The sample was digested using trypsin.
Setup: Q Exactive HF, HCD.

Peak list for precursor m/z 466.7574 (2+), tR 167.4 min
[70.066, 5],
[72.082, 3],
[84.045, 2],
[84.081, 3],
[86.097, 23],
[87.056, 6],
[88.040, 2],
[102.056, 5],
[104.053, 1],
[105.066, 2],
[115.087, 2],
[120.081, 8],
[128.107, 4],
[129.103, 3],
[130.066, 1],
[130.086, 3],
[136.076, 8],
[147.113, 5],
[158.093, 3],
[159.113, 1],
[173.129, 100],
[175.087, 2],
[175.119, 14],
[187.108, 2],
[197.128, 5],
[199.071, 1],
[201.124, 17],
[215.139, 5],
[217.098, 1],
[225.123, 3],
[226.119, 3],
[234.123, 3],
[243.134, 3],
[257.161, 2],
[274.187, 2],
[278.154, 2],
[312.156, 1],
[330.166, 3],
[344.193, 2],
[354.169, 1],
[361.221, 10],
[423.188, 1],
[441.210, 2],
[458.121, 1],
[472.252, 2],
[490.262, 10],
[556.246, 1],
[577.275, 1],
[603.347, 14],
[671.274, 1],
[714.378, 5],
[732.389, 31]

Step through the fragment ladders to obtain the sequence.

Precursor record: m/z 466.7574 | charge 2+ | neutral mass 931.500 Da.

From a start of water plus a proton (19.018), the y ions read from the C-terminal end:
y1 175.119: +156.101 = R
y2 274.187: +99.068 = V
y3 361.221: +87.034 = S
y4 490.262: +129.041 = E
y5 603.347: +113.085 = L/I
y6 732.389: +129.042 = E
Subtract the last y ion from the whole peptide (MH+): 200.12 = maybe L/I + S, or T + V; order not shown

Reading the b ions from the N-terminus, with a proton (1.007) as the start:
b2 201.124: +200.117 = maybe L/I + S, or T + V; order not shown
b3 330.166: +129.042 = E

Together the steps give [200.117]ELESVR, with each open stretch written as its mass. I and L are not distinguished.

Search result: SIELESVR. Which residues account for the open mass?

SI weighs 200.116, for the gap of 200.117.
Whole peptide: calculated 931.497 Da, measured 931.500.

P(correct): 0.99
Marked peaks:
72.082,imm(V)
84.045,imm(E-H2O)
86.097,imm(L/I)
102.056,imm(E)
158.093,y1-NH3
159.113,SV-CO internal
173.129,a2
175.119,y1
187.108,SV internal
201.124,b2
215.139,IE-CO internal
225.123,IE-H2O internal
243.134,IE internal
257.161,y2-NH3
274.187,y2
312.156,b3-H2O
330.166,b3
344.193,y3-NH3
361.221,y3
472.252,y4-H2O
490.262,y4
603.347,y5
714.378,y6-H2O
732.389,y6